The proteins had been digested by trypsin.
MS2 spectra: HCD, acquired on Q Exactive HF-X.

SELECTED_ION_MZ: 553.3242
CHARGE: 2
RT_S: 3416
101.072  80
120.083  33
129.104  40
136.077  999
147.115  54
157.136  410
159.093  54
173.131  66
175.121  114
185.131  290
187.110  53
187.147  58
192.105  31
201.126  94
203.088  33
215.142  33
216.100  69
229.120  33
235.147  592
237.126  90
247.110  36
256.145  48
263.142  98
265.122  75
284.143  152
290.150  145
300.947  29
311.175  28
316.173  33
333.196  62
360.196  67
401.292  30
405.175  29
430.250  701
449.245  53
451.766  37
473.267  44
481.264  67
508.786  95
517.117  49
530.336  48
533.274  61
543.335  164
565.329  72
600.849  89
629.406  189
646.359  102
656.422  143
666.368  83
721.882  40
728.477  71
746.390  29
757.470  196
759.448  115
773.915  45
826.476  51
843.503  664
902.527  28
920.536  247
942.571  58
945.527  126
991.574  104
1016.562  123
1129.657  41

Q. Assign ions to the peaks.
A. 175.121 y1 | 401.292 y3 | 530.336 y4 | 629.406 y5 | 728.477 y6 | 843.503 y7 | 942.571 y8 | 263.142 b2 | 826.476 y7-NH3 | 235.147 a2 | 136.077 immonium Y

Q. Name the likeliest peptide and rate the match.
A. YVN(+0.98)VVELLR - 99%

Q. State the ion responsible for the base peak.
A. m/z 136.077, ion immonium Y, the immonium ion of tyrosine.

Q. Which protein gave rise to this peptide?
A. Phosphoketolase family protein (KII88_08430, A0AB35G1H8, Leuconostoc gelidum), residues 671 to 679; the same sequence is also encoded elsewhere (other genes: 1).

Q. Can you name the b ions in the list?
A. b2.

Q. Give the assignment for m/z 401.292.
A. The ion y3 accounts for m/z 401.292: the last 3 residues (LLR), charge 1+.